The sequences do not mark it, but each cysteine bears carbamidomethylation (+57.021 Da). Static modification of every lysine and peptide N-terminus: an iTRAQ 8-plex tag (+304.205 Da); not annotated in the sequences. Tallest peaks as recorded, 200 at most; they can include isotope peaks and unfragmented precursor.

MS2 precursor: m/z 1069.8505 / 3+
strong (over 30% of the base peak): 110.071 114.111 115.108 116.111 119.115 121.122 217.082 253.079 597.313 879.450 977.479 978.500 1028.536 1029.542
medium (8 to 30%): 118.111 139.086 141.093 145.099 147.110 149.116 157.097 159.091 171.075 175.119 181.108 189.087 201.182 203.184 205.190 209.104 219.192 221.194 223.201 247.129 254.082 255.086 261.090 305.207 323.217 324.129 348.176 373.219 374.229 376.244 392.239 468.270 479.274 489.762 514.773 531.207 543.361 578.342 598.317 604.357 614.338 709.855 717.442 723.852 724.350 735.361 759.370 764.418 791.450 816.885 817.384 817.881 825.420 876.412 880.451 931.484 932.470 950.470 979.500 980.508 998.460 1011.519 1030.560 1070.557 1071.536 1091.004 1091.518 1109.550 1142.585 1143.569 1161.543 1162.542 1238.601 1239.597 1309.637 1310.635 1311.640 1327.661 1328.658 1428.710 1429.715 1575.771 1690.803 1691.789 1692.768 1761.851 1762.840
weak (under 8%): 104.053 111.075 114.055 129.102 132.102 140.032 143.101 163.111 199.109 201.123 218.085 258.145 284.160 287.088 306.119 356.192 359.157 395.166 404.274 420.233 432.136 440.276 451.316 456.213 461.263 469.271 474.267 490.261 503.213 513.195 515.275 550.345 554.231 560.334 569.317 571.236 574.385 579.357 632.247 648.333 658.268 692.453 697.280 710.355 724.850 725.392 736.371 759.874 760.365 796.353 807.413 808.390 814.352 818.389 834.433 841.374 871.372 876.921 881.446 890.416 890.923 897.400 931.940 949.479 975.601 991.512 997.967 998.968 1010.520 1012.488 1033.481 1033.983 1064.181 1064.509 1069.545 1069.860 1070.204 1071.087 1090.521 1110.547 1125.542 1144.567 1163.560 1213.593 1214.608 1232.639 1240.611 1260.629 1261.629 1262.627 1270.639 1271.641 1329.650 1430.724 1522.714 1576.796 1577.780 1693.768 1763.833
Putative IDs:
1) SSVWDVMEAHADFTGGANPPVSSSTPTR (confidence 0.99)
Modifications: only the fixed ones
Chemical formula: C131[13C]7H211N38[15N]O47S
Calculated monoisotopic mass: 3206.5245 Da
Share of listed intensity explained: 48%
Bond coverage: 24 of 27
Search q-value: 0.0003
Protein match: VWFA domain-containing protein (C7M84_015309, A0A423SR00)
Protein positions: 285-312
Organism: Penaeus vannamei
Precursor neutral mass: 3206.530 Da
Residues whose order the peaks leave open: V6-M7, P26-T27
Assigned peaks:
* 121.122 = tag reporter
* 110.071 = imm. H
* 1028.536 = y10
* 879.450 = b5
* 114.111 = tag reporter
* 119.115 = tag reporter
* 116.111 = tag reporter
* 1029.542 = y10 M+1
* 115.108 = tag reporter
* 1309.637 = b9
* 816.885 = b12^2
* 118.111 = tag reporter
* 817.384 = b12^2 M+1
* 1327.661 = y14
* 578.342 = b3
* 880.451 = b5 M+1
* 931.484 = y9
* 1310.635 = b9 M+1
* 1328.658 = y14 M+1
* 1238.601 = b8
* 1142.585 = y11
* 723.852 = b10^2
* 735.361 = y7
* 1428.710 = y15
* 514.773 = y10^2
* 817.881 = b12^2 M+2
* 373.219 = y3
* 392.239 = b1
* 724.350 = b10^2 M+1
* 1109.550 = b7
* 175.119 = y1
* 1239.597 = b8 M+1
* 159.091 = imm. W
* 1429.715 = y15 M+1
* 759.370 = b11^2
* 1762.840 = y18 M+1
* 1690.803 = y17
* 479.274 = b2
* 998.460 = b16^2 M+1
* 764.418 = b4
* 1575.771 = y16
* 324.129 = internal HAD
* 1761.851 = y18
* 1011.519 = y10-NH3
* 1311.640 = b9 M+2
* 515.275 = y10^2 M+1
* 759.874 = b11^2 M+1
* 104.053 = imm. M
* 1271.641 = y13 M+1
* 1329.650 = y14 M+2
* 890.416 = b13^2
* 1270.639 = y13
* 736.371 = y7 M+1
* 997.967 = b16^2
* 648.333 = y6
* 931.940 = b14-H2O^2
* 724.850 = b10^2 M+2
* 998.968 = b16^2 M+2
* 1110.547 = b7 M+1
* 818.389 = b12^2 M+3
* 395.166 = internal AHAD
* 890.923 = b13^2 M+1
* 560.334 = b3-H2O
* 1763.833 = y18 M+2
* 1033.983 = b17^2 M+1
* 550.345 = a3
* 461.263 = b2-H2O
* 1125.542 = y11-NH3
* 1064.509 = prec-NH3^3 M+1
* 356.192 = y3-NH3
* 1064.181 = prec-NH3^3
* 1033.481 = b17^2
* 1240.611 = b8 M+2
* 881.446 = b5 M+2
* 474.267 = y4
* 834.433 = y8
* 1010.520 = y10-H2O
* 1430.724 = y15 M+2
* 111.075 = imm. H M+1
* 284.160 = internal PVS

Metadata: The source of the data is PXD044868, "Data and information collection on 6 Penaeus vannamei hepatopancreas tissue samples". Species of origin: Penaeus vannamei. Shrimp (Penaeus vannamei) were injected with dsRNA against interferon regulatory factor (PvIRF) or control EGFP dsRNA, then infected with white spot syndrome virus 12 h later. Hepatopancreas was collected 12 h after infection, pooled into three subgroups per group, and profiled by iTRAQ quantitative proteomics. Recorded for this sample: material: hepatopancreas; treatment: white spot syndrome virus infection; time: 12 h post infection. Digested with trypsin. Recorded on Q Exactive HF.